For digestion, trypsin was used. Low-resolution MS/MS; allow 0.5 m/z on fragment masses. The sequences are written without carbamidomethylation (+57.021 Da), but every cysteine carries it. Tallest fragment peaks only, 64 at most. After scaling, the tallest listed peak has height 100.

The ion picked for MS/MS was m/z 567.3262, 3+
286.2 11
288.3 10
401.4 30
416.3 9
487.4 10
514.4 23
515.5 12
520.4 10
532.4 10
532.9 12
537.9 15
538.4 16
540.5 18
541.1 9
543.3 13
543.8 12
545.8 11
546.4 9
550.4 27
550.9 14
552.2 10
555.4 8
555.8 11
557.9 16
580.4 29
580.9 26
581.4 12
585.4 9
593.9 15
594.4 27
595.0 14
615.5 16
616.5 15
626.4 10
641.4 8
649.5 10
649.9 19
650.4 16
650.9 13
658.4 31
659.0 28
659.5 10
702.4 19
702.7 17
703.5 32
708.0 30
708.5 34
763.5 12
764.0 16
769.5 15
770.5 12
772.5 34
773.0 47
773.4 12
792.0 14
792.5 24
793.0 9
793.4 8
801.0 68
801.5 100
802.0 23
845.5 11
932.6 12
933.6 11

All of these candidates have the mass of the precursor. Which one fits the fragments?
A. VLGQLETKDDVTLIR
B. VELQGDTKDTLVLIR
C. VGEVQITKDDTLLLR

C = VGEVQITKDDTLLLR.

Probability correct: 99%
Fragment matches: [(286.2, "b3"), (288.3, "y2"), (401.4, "y3"), (487.4, "y8^2+"), (514.4, "y4"), (537.9, "y9^2+"), (543.3, "b10^2+"), (593.9, "b11^2+"), (615.5, "y5"), (626.4, "b6"), (650.4, "b12^2+"), (658.4, "y11^2+"), (708.0, "y12^2+"), (763.5, "b14^2+ or y13-H2O^2+"), (772.5, "y13^2+"), (801.0, "y14^2+"), (845.5, "y7")]